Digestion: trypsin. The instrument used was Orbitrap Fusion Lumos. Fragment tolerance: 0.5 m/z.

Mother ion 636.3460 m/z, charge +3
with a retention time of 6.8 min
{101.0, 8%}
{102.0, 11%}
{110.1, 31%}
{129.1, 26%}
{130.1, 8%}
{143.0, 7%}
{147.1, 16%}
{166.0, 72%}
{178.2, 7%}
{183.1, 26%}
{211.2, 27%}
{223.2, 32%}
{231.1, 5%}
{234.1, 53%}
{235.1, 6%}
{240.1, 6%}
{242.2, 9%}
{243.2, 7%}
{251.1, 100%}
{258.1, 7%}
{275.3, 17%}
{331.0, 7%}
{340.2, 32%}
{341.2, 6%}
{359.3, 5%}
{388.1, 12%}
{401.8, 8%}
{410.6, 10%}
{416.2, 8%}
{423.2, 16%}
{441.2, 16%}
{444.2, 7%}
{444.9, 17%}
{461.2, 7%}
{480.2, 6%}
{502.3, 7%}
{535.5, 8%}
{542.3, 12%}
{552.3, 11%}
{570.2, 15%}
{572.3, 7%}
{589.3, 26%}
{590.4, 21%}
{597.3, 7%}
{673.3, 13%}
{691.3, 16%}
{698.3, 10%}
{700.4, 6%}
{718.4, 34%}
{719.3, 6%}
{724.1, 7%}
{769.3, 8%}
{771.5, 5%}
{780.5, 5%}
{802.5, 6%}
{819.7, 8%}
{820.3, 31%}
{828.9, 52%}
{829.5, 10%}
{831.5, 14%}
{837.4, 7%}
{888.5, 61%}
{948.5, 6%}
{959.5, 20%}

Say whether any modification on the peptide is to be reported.
The answer is no.

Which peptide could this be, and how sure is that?
IHPLETEQAGLESNLKK [99%]

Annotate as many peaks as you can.
147.1,y1
275.3,y2
502.3,y4
589.3,y5
718.4,y6
831.5,y7
416.2,y7 2+
888.5,y8
444.9,y8 2+
959.5,y9
480.2,y9 2+
780.5,y14 2+
828.9,y15 2+
251.1,b2
461.2,b4
231.1,b4 2+
691.3,b6
820.3,b7
410.6,b7 2+
948.5,b8
258.1,y2-NH3
700.4,y6-H2O
771.5,y14-H2O 2+
673.3,b6-H2O
802.5,b7-H2O
223.2,a2
110.1,imm(H)
719.3,y6 isotope

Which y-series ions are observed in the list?
y1, y2, y4, y5, y6, y7, y8, y9, y14 and y15.

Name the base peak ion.
The signal at m/z 251.1 is annotated b2: the first 2 residues (IH), charge 1+.